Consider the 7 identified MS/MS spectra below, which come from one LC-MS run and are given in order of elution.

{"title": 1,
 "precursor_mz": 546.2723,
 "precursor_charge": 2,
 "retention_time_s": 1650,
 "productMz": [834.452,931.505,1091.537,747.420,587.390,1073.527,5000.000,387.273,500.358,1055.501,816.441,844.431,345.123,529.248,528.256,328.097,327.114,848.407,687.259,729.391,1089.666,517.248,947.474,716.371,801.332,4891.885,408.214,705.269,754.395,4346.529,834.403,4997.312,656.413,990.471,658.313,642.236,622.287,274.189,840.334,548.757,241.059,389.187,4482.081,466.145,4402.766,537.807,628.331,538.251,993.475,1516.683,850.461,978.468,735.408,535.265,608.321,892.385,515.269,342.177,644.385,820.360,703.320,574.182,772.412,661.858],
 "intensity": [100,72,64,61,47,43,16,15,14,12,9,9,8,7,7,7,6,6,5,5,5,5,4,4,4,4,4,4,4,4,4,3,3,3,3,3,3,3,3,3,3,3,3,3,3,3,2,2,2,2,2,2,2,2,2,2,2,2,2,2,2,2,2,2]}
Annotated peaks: 274.189: y2, 387.273: y3, 500.358: y4, 587.390: y5, 747.420: y6, 834.452: y7, 931.505: y8, 345.123: b3, 705.269: b6, 816.441: y7-H2O, 327.114: b3-H2O, 574.182: b5-H2O, 687.259: b6-H2O, 1091.537: parent
Top candidate: C(cam)PSC(cam)SLIVR 99%
Monoisotopic mass: 1090.5263 Da | Bonds covered: 7 of 8

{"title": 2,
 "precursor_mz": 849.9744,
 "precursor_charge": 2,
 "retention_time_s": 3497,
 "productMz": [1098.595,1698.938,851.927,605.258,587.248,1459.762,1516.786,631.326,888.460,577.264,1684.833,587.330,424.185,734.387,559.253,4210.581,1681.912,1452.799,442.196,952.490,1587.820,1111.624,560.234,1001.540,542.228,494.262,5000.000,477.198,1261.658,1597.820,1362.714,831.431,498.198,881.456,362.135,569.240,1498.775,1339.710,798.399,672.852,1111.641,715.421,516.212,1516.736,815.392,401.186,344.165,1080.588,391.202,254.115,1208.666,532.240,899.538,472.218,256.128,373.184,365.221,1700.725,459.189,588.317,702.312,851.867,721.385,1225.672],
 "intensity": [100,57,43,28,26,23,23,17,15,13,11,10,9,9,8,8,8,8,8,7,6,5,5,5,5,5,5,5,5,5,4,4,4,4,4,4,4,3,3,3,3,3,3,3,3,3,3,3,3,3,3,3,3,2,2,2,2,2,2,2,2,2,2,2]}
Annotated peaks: 587.330: y5, 715.421: y6, 899.538: y8, 1111.624: y10, 1225.672: y11, 1339.710: y12, 1452.799: y13, 588.317: b5, 1208.666: y11-NH3, 1698.938: parent
Top candidate: VFLNNPDALKPAFPR 90%
Monoisotopic mass: 1697.9253 Da | Bonds covered: 7 of 14

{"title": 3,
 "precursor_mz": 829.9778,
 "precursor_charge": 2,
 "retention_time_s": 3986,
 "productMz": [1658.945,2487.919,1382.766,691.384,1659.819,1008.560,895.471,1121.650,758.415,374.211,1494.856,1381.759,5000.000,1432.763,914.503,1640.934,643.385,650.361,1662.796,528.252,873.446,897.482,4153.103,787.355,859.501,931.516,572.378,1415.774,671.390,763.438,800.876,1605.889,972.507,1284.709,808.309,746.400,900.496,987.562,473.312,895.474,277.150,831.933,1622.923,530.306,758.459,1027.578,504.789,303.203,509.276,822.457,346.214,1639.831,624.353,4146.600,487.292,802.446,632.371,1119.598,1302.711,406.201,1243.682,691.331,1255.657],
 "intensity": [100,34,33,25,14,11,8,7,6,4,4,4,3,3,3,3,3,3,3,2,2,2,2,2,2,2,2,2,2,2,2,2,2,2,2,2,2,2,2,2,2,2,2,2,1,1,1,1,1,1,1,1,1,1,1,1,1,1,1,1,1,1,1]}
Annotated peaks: 914.503: y8, 1027.578: y9, 1432.763: y12, 632.371: b5, 931.516: b8, 530.306: b9++, 1302.711: b11, 1415.774: b12, 897.482: y8-NH3, 1284.709: b11-H2O, 1658.945: parent
Top candidate: LLEYLLGEKDQIPK 90%
Monoisotopic mass: 1657.9291 Da | Bonds covered: 7 of 13

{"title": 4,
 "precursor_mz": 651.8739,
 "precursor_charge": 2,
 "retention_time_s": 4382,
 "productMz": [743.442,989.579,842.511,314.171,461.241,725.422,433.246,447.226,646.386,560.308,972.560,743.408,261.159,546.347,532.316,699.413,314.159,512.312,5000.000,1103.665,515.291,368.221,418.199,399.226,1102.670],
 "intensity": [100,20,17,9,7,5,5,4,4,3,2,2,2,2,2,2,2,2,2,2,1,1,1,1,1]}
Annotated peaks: 646.386: y6, 743.442: y7, 842.511: y8, 989.579: y9, 1102.670: y10, 314.171: b3, 461.241: b4, 560.308: b5, 972.560: y9-NH3, 433.246: a4, 532.316: a5, 261.159: int. IF, 399.226: int. PTSL, 512.312: int. PTSLI, 1103.665: y10 M+1
Top candidate: AEIFVPTSLIGR 90%
Monoisotopic mass: 1301.7343 Da | Bonds covered: 5 of 11

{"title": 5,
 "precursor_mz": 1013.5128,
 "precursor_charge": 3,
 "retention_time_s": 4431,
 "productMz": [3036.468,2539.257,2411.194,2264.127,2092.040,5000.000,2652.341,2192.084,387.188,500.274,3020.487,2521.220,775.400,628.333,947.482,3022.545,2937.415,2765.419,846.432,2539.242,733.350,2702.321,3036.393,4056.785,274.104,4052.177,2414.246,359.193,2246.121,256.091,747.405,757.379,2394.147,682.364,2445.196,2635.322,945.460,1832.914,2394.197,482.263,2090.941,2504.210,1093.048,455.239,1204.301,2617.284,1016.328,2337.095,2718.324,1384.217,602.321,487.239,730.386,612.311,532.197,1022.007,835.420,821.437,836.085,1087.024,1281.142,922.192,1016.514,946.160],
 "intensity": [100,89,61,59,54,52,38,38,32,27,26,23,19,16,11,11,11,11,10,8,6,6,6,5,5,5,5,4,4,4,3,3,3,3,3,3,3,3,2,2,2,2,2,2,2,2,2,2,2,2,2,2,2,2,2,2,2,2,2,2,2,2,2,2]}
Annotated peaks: 682.364: y6, 2092.040: y19, 2264.127: y21, 2411.194: y22, 2539.257: y23, 2652.341: y24, 2765.419: y25, 946.160: y26+++, 274.104: b3, 387.188: b4, 500.274: b5, 628.333: b6, 775.400: b7, 846.432: b8, 947.482: b9, 2246.121: y21-H2O, 2635.322: y24-NH3, 256.091: b3-H2O, 482.263: b5-H2O, 359.193: a4, 747.405: a7
Top candidate: DSALIQFATPQQAAVAHQNLDHVTMFGK 90%
Monoisotopic mass: 3037.5080 Da | Bonds covered: 9 of 27

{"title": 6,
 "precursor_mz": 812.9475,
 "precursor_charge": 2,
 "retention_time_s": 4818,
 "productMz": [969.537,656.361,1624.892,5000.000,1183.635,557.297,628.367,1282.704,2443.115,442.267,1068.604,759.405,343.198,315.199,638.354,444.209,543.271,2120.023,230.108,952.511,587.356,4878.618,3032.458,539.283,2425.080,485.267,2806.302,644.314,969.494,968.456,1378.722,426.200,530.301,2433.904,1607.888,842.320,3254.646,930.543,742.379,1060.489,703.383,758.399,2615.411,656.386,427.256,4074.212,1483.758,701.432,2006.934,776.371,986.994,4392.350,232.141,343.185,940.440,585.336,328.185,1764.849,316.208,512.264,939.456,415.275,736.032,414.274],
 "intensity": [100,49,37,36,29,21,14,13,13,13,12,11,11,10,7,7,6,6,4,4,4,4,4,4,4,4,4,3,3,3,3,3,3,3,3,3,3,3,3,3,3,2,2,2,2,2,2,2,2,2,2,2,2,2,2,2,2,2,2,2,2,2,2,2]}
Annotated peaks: 232.141: y2, 587.356: y5, 759.405: y7, 969.537: y9, 485.267: y9++, 1068.604: y10, 1183.635: y11, 1282.704: y12, 343.198: b4, 442.267: b5, 557.297: b6, 656.361: b7, 742.379: y7-NH3, 952.511: y9-NH3, 539.283: b6-H2O, 638.354: b7-H2O, 414.274: a5, 628.367: a7, 1624.892: parent, 328.185: int. IVD, 427.256: int. IVDV
Top candidate: TGAIVDVPIGDELLGR 90%
Monoisotopic mass: 1623.8832 Da | Bonds covered: 7 of 15

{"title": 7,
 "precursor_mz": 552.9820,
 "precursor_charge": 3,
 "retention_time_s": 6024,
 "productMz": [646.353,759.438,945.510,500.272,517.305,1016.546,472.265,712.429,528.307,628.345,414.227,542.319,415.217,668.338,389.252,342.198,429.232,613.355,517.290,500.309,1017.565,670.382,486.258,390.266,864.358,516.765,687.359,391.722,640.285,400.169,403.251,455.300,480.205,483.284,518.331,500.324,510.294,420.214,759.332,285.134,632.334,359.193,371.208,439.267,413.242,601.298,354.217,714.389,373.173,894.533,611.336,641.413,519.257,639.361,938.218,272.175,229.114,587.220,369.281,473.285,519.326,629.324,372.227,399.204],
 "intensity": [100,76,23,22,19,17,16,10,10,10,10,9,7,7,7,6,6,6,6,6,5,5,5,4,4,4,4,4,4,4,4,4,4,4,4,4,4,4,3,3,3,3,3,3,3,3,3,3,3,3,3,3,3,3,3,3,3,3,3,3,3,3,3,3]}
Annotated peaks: 389.252: y3, 517.305: y4, 646.353: y5, 759.438: y6, 945.510: y7, 1016.546: y8, 415.217: b4, 528.307: b5, 712.429: b7, 372.227: y3-NH3, 628.345: y5-H2O, 629.324: y5-NH3, 500.272: y8-NH3++, 613.355: y10-NH3++, 670.382: y11-H2O++, 714.389: y12-NH3++, 510.294: b5-H2O, 500.309: a5, 371.208: int. LAW, 413.242: int. DLLA, 429.232: int. SDLL
Top candidate: LVSDLLAWIEQTIR 99%
Monoisotopic mass: 1655.9247 Da | Bonds covered: 8 of 13

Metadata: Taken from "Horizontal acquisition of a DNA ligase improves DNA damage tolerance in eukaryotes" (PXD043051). Origin (species): Adineta vaga. Experimental condition: material: whole animal soluble protein extract. Digestion protease: trypsin. Instrument: timsTOF Pro.